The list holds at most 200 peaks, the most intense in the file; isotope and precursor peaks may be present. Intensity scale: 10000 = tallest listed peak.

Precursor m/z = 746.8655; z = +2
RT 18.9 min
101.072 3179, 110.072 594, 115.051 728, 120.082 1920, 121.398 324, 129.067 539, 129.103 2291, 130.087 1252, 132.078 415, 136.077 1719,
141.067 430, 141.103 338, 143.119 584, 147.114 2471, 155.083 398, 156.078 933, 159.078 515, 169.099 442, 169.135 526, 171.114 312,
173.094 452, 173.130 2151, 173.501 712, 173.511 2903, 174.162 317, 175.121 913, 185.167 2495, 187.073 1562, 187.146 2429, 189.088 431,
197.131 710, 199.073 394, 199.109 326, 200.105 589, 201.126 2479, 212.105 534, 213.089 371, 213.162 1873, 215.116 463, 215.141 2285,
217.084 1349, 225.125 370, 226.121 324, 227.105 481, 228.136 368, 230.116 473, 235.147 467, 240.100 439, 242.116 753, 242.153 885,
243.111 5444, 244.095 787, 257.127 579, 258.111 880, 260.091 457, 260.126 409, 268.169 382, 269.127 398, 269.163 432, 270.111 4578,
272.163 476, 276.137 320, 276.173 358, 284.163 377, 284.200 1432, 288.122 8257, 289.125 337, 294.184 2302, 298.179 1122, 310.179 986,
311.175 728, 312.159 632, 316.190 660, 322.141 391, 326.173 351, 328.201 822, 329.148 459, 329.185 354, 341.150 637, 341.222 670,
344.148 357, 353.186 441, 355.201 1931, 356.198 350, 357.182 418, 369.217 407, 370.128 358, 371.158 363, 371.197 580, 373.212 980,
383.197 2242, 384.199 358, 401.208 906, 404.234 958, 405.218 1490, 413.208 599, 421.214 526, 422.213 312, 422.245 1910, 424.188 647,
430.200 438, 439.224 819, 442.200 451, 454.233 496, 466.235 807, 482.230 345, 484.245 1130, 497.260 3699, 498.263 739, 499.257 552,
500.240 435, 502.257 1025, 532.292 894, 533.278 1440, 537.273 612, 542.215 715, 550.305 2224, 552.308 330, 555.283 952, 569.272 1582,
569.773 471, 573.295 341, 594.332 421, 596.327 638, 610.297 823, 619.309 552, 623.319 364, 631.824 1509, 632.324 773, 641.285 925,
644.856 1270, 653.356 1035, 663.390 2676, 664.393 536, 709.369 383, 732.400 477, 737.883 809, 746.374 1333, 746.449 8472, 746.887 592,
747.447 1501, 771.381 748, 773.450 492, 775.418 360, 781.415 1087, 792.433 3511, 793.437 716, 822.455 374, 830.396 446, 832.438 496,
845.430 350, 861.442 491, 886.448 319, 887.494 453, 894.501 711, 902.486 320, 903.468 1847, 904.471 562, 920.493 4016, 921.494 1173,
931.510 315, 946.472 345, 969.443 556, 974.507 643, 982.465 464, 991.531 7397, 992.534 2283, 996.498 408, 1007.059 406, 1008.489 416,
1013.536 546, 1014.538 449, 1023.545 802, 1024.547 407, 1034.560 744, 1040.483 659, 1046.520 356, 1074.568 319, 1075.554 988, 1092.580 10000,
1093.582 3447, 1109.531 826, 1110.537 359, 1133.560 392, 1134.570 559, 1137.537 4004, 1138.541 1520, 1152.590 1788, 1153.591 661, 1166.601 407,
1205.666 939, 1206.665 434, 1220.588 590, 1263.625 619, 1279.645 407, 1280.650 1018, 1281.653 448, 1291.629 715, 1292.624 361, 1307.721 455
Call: GGQIPAEEDVPMIH - strong
Formula: C64H101N17O22S
Mass error: +9.2 ppm
Share of listed intensity explained: 12%
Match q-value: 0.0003
Peptide ends: one end was not made by the enzyme
Stretches of unproven order: E7-D9, P11-M12
Ions assigned: imm. Q (101.072) | imm. H (110.072) | b_2 (115.051) | y_1 (156.078) | a_3 (215.116) | b_3 (243.111) | y_2 (269.163) | a_4 (328.201) | b_4 (356.198) | y_4 (497.260) | y_4 M+1 (498.263) | y_10^2 (569.272) | y_10^2 M+1 (569.773) | y_5 (596.327) | y_8 (969.443) | y_9 (1040.483) | y_10 (1137.537) | y_10 M+1 (1138.541)

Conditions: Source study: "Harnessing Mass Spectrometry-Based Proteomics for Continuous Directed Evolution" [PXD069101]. The sample derives from Saccharomyces cerevisiae. Recorded for this sample: method: nano C18 LC, Orbitrap Fusion DDA, label-free. The peptides result from digestion with trypsin. Acquired with HCD fragmentation.